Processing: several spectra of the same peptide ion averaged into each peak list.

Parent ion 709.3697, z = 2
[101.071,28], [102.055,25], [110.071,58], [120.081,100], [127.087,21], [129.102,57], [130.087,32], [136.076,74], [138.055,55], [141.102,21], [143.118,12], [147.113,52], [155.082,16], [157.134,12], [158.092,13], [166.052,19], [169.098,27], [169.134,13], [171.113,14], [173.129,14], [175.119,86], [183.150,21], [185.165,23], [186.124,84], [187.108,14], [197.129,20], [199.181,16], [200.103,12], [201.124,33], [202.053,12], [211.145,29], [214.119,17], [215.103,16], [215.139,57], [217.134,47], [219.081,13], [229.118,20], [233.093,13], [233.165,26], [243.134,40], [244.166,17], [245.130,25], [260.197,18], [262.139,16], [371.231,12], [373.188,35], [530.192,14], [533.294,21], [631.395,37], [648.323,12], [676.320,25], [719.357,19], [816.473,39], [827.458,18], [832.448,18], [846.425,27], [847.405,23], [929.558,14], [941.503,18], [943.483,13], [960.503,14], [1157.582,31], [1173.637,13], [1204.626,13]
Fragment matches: 101.071 (immonium Q); 120.081 (immonium F); 129.102 (y1-H2O); 130.087 (y1-NH3); 147.113 (y1); 186.124 (a2); 214.119 (b2); 262.139 (y2); 373.188 (internal-PFQ); 533.294 (y5); 648.323 (y6); 719.357 (y7); 832.448 (y8); 943.483 (y9-NH3); 960.503 (y9); 1204.626 (y11)
Sequence: NVPFQLADSALDK
Confidence in the match: firm, 99%
Theoretical neutral mass: 1416.7249 Da; Share of listed intensity explained: 30%; Protein's organism: Escherichia coli

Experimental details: The biological source of the sample is Escherichia coli. Fragmentation technique: HCD.